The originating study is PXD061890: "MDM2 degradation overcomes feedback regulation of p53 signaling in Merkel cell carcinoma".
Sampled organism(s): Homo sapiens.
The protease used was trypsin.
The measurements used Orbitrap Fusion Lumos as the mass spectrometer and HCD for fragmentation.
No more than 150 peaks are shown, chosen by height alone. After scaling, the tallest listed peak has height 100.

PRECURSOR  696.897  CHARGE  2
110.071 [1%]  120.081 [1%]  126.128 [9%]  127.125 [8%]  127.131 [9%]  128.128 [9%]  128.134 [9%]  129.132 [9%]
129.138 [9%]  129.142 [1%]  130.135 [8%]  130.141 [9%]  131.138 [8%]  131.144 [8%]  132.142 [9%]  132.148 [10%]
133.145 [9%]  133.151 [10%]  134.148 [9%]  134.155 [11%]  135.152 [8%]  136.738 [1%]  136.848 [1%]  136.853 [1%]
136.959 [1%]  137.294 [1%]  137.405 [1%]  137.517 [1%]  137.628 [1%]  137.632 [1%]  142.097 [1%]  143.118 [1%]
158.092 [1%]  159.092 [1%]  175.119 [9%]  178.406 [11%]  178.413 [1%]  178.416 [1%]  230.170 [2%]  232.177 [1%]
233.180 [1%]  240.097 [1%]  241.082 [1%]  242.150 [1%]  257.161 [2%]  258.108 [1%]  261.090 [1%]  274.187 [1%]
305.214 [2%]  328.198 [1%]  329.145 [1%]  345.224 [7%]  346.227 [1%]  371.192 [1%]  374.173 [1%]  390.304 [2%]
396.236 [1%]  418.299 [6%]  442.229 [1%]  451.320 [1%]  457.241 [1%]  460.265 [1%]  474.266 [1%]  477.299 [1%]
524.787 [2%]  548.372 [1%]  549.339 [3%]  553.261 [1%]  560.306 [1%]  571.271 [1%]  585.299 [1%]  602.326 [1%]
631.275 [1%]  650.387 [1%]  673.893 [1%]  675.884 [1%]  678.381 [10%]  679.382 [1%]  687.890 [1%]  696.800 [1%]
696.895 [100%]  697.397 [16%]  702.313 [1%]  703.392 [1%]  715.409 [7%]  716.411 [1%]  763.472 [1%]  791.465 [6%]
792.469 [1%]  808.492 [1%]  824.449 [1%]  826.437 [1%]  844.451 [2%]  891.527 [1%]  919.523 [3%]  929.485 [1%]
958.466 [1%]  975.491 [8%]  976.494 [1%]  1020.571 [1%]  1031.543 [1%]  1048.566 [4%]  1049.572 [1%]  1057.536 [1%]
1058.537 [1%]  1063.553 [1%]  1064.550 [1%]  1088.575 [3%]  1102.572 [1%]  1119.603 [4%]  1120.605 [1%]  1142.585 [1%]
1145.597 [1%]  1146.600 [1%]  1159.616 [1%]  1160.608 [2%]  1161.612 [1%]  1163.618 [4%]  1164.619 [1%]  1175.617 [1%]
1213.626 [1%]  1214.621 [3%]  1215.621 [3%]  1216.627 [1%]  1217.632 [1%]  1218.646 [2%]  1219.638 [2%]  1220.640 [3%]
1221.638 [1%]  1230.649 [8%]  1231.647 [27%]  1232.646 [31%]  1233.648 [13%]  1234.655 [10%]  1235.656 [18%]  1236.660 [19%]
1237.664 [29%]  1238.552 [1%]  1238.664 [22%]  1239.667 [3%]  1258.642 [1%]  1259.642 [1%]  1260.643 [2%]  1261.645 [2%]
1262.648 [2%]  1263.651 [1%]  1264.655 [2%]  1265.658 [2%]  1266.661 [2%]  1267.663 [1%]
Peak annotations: 126.128 (reporter), 127.125 (reporter), 127.131 (reporter), 128.128 (reporter), 128.134 (reporter), 129.132 (reporter), 129.138 (reporter), 129.142 (reporter), 130.135 (reporter), 130.141 (reporter), 131.138 (reporter), 131.144 (reporter), 132.142 (reporter), 132.148 (reporter), 133.145 (reporter), 133.151 (reporter), 134.148 (reporter), 134.155 (reporter), 135.152 (reporter), 158.092 (y1-NH3), 175.119 (y1), 257.161 (y2-NH3), 274.187 (y2), 305.214 (cleaved tag), 328.198 (y3-NH3), 329.145 (int. QEA), 345.224 (y3), 346.227 (y3 iso1), 371.192 (int. ELQ), 374.173 (int. MEL), 390.304 (a1), 418.299 (b1), 442.229 (int. LQEA), 457.241 (y4-NH3), 474.266 (y4), 549.339 (b2), 585.299 (y5-NH3), 602.326 (y5), 650.387 (a3), 678.381 (b3), 679.382 (b3 iso1), 687.890 (precursor-H2O++), 696.895 (precursor++), 697.397 (precursor++ iso1), 715.409 (y6), 716.411 (y6 iso1), 763.472 (a4), 791.465 (b4), 792.469 (b4 iso1), 826.437 (y7-H2O), 844.451 (y7), 891.527 (a5), 919.523 (b5), 958.466 (y8-NH3), 975.491 (y8), 976.494 (y8 iso1), 1020.571 (a6), 1031.543 (b6-NH3), 1048.566 (b6), 1049.572 (b6 iso1), 1102.572 (b7-NH3), 1119.603 (b7), 1120.605 (b7 iso1)
Rank 1: [TMTpro]-LMELQEAVR [high]
Chemical formula: C54[13C]7H106N14[15N]2O18S
Theoretical neutral mass: 1391.7767 Da
Bonds covered: 8 of 8
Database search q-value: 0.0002
Observed mass: 1391.779 Da